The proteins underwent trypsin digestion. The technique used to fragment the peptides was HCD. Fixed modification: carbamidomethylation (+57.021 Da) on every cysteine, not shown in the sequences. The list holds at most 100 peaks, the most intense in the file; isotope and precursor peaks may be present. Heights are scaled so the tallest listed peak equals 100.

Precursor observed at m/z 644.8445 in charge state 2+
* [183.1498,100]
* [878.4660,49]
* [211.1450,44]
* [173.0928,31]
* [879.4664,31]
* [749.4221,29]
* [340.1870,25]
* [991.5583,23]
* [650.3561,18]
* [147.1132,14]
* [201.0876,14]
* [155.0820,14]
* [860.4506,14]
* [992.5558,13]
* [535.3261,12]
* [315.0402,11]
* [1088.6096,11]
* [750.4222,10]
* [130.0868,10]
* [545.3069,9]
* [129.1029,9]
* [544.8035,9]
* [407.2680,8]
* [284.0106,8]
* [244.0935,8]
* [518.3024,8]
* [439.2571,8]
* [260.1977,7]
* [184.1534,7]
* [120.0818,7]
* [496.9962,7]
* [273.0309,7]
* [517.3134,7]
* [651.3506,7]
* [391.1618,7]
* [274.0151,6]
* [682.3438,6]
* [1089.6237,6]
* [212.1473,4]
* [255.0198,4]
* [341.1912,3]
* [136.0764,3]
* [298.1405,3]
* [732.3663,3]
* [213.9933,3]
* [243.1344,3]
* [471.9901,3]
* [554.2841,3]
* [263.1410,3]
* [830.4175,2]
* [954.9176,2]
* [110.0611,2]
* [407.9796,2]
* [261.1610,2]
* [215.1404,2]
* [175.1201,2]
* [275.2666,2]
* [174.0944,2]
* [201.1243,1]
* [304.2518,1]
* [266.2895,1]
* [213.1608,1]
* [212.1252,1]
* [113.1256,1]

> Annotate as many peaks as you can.
120.0818 is imm F | 129.1029 is y1-H2O+ | 130.0868 is y1-NH3+ | 147.1132 is y1+ | 173.0928 is a2+ | 174.0944 is a2+ iso1 | 183.1498 is internal-PL-CO | 184.1534 is internal-PL-CO iso1 | 201.0876 is b2+ | 211.1450 is internal-PL | 212.1473 is internal-PL iso1 | 215.1404 is internal-LE-CO | 243.1344 is internal-LE | 244.0935 is internal-N[Deamidated]Q | 260.1977 is y2+ | 261.1610 is internal-FL | 298.1405 is b3+ | 340.1870 is internal-EPL | 341.1912 is internal-EPL iso1 | 391.1618 is internal-N[Deamidated]QF | 407.2680 is y3+ | 439.2571 is internal-PLEV | 517.3134 is y4-H2O+ | 518.3024 is y4-NH3+ | 535.3261 is y4+ | 544.8035 is y9++ | 545.3069 is y9++ iso1 | 554.2841 is internal-PLEVN[Deamidated] | 650.3561 is y5+ | 682.3438 is internal-PLEVN[Deamidated]Q | 749.4221 is y6+ | 750.4222 is y6+ iso1 | 860.4506 is y7-H2O+ | 878.4660 is y7+ | 879.4664 is y7+ iso1 | 991.5583 is y8+ | 992.5558 is y8+ iso1 | 1088.6096 is y9+

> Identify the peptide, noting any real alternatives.
AEPLEVN[Deamidated]QFLK (99%)

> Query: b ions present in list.
b2 and b3.

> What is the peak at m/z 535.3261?
The ion y4+ accounts for m/z 535.3261: the last 4 residues (QFLK), charge 1+.

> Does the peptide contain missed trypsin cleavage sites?
No missed sites.